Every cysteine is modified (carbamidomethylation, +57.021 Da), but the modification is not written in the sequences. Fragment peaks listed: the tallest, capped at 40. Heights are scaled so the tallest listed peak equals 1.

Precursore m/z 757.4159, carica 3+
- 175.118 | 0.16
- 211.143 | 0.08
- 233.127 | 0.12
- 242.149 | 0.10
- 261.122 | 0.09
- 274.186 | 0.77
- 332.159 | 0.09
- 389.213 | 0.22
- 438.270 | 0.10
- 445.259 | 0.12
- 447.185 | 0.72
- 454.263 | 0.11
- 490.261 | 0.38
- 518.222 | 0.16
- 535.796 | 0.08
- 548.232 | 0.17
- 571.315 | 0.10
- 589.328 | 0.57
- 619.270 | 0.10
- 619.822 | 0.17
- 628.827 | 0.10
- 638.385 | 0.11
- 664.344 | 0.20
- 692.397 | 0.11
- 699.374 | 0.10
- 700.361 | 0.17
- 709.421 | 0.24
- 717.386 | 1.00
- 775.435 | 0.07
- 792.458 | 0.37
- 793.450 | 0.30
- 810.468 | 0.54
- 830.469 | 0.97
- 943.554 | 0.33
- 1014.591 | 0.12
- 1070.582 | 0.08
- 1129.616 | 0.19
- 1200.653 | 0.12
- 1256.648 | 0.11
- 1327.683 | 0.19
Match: PLLNSLATPYADALLQVTDVR
Assignment confidence: 99%
Calculated monoisotopic mass: 2269.2318 Da
Error: -2.6 ppm
Matched intensity: 89%
Cleavages seen: 16 of 20
Neutral mass: 2269.226 Da
Residues the ladder does not order: P1-L2, L3-N4, S5-L6, P9-Y10
Identified fragments: y1 175.118 | b2 211.143 | internal PY-CO 233.127 | internal LQ 242.149 | internal PY 261.122 | y2 274.186 | internal PYA 332.159 | y3 389.213 | b4 438.270 | internal PYAD 447.185 | y4 490.261 | internal PYADA 518.222 | y5-H2O 571.315 | y5 589.328 | b6 638.385 | b7-NH3 692.397 | y6-H2O 699.374 | y6-NH3 700.361 | b7 709.421 | y6 717.386 | b8-H2O 792.458 | b8-NH3 793.450 | b8 810.468 | y7 830.469 | y8 943.554 | y9 1014.591 | b10 1070.582 | y10 1129.616 | y11 1200.653 | b12 1256.648 | b13 1327.683

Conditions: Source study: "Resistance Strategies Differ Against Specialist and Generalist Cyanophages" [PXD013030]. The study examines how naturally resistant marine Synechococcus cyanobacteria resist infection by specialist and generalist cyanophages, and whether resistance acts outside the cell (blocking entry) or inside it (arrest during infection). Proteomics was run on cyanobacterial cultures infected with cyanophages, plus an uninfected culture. The sample: organism: Synechococcus; treatment: cyanophage infection. For digestion, trypsin was used. Spectra were acquired by HCD fragmentation; the instrument was Q Exactive.